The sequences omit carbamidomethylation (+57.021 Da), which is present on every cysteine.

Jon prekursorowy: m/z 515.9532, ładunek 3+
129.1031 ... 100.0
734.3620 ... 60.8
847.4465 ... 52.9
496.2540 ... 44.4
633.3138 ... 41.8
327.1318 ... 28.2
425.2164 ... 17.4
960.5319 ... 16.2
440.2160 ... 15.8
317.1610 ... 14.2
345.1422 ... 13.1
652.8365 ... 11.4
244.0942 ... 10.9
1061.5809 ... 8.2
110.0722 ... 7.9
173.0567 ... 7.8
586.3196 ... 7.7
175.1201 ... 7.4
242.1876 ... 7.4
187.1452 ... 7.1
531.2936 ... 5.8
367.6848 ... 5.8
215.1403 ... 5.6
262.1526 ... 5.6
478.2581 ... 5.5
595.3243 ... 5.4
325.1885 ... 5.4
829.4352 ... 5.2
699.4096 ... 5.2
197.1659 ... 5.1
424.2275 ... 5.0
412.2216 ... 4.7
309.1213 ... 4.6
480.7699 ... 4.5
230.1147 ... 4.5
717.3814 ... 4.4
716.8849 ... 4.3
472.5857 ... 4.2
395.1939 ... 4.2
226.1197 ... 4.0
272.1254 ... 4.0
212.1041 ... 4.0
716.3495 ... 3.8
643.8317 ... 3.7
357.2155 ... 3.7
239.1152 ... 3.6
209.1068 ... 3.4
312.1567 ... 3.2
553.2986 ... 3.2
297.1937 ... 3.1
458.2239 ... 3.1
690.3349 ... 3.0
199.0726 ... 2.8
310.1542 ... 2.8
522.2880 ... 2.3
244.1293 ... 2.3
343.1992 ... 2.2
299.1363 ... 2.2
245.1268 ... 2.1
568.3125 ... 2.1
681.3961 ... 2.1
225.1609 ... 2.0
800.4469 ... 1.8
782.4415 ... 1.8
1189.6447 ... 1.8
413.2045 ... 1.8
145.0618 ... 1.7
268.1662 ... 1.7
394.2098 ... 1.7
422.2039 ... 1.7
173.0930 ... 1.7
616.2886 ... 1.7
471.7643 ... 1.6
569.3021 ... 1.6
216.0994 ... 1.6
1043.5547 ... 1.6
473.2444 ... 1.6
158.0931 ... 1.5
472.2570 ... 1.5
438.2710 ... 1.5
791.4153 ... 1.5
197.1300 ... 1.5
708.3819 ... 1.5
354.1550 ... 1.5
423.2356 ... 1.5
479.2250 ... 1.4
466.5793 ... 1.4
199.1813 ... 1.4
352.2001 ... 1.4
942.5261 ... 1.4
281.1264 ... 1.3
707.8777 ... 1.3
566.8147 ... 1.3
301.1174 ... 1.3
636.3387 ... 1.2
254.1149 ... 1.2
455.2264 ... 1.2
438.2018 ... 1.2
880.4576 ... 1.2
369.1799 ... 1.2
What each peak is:
mz,ion
110.0722,immonium H
145.0618,int(DG-CO)
158.0931,y1-NH3
173.0567,int(DG)
173.0930,int(AT)
175.1201,y1
187.1452,int(TI-CO)
197.1300,int(TI-H2O)
209.1068,int(HA)
212.1041,int(GAT-H2O)
215.1403,int(TI)
225.1609,b2-NH3
230.1147,int(GAT)
239.1152,int(TH)
242.1876,b2
244.0942,int(DGA)
244.1293,int(KD)
245.1268,y2-NH3
262.1526,y2
310.1542,int(THA)
317.1610,y5^2
343.1992,int(GATI)
345.1422,int(DGAT)
352.2001,int(LTH)
357.2155,b3
367.6848,y6^2
423.2356,int(LTHA)
424.2275,y7^2
425.2164,y3
471.7643,y8-H2O^2
472.2570,y8-NH3^2
478.2581,y13^3
479.2250,y4-NH3
480.7699,y8^2
496.2540,y4
522.2880,y9-H2O^2
531.2936,y9^2
566.8147,y10^2
568.3125,b6-H2O
569.3021,b6-NH3
586.3196,b6
595.3243,y11^2
616.2886,y5-NH3
633.3138,y5
643.8317,y12-H2O^2
652.8365,y12^2
681.3961,b7-H2O
699.4096,b7
707.8777,y13-H2O^2
708.3819,y13-H2O^2 isotope
716.3495,y6-H2O
716.8849,y13^2
717.3814,y13^2 isotope
734.3620,y6
829.4352,y7-H2O
847.4465,y7
942.5261,y8-H2O
960.5319,y8
1061.5809,y9
1189.6447,y11
Match: IKDGATILTHAYSR
Est. probability: 99%
Other possibilities: -
Mods: none; Formula: C68H112N20O21; Calculated monoisotopic mass: 1544.8311 Da; Intensity explained: 67%; Bond coverage: 13 of 13; Protein match: Translation initiation factor eIF2B subunit alpha (EIF2B1, Q14232); Residues: 119-132; Species: Homo sapiens; Measured neutral mass: 1544.838 Da

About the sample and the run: Sample species: Homo sapiens. How were the ions fragmented? By HCD.